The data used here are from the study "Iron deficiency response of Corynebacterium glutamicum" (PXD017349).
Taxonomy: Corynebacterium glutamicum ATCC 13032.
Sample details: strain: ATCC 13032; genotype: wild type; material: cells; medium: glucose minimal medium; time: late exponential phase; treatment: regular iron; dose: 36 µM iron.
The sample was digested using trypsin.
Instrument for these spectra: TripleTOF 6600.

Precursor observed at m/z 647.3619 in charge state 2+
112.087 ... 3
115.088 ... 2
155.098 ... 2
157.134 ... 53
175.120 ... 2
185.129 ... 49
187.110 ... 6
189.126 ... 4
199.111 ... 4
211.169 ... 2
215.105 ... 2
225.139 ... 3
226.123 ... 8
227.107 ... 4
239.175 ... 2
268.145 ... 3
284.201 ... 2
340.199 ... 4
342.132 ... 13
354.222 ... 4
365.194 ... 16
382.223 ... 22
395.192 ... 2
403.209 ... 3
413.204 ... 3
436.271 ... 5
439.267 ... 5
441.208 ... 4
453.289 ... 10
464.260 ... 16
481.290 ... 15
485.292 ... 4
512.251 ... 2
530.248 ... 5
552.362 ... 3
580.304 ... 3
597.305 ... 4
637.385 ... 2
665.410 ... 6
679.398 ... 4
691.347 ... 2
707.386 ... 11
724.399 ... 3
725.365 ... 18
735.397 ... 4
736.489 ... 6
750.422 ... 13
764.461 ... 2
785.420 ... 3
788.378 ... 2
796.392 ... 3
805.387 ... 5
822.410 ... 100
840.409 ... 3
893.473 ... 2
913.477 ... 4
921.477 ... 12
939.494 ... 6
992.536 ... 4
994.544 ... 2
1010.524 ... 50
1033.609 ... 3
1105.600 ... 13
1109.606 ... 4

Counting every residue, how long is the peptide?
A total of 12 residues.

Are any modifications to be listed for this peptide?
Nope.

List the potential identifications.
ALVPQRVPEDVA
Probability correct: 0.99

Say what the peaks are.
112.087 imm. R-NH3; 157.134 a2; 185.129 b2; 189.126 y2; 284.201 b3; 342.132 int(PED); 382.223 int(PQR); 481.290 int(VPQR); 530.248 y5; 665.410 b6; 707.386 int(PQRVPE); 785.420 y7; 913.477 y8; 1010.524 y9; 1105.600 b10; 1109.606 y10

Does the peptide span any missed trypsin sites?
1: after R6.

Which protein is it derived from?
ABC-type transporter, permease components (Cgl2833, Q8NLV3), residues 195 to 206.